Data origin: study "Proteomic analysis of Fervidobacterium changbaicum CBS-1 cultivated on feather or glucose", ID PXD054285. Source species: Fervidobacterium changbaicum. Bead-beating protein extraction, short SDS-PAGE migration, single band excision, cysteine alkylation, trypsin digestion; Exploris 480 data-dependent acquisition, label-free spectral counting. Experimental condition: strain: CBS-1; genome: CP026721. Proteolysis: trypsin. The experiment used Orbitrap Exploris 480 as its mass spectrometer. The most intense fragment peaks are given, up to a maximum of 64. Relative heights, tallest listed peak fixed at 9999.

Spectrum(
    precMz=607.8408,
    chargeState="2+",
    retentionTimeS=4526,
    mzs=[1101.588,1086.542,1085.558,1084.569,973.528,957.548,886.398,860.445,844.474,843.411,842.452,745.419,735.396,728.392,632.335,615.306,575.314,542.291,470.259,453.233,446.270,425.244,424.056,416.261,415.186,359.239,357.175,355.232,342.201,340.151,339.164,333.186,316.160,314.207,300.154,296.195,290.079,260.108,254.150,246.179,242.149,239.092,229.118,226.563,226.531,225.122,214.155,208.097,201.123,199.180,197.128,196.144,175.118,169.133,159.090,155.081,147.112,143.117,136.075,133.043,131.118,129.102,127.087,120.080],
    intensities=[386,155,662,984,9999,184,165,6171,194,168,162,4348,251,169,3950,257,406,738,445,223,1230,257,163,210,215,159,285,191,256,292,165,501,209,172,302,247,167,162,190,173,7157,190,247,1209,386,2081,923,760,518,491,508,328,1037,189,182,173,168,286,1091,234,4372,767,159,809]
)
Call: LQIDLGELGTR
Estimated confidence: 99%
Also possible: none
Mass error: +0.3 ppm | Matched intensity: 72% | Backbone bonds with an ion: 9 of 10 | Measured neutral mass: 1213.667 Da | Order not shown by the fragments: G9-T10
Peaks accounted for:
- y1, 175.118
- y3, 333.186
- y4, 446.270
- y5, 575.314
- y6, 632.335
- y7, 745.419
- y8, 860.445
- y9, 973.528
- y10, 1101.588
- b2, 242.149
- b3, 355.232
- b4, 470.259
- y3-NH3, 316.160
- y6-NH3, 615.306
- y7-NH3, 728.392
- y8-NH3, 843.411
- y10-NH3, 1084.569
- y10-H2O^2, 542.291
- b2-NH3, 225.122
- b4-NH3, 453.233
- a2, 214.155
- int. ID-CO, 201.123
- int. ID, 229.118
- int. LGE, 300.154
- int. IDL, 342.201
- int. QID, 357.175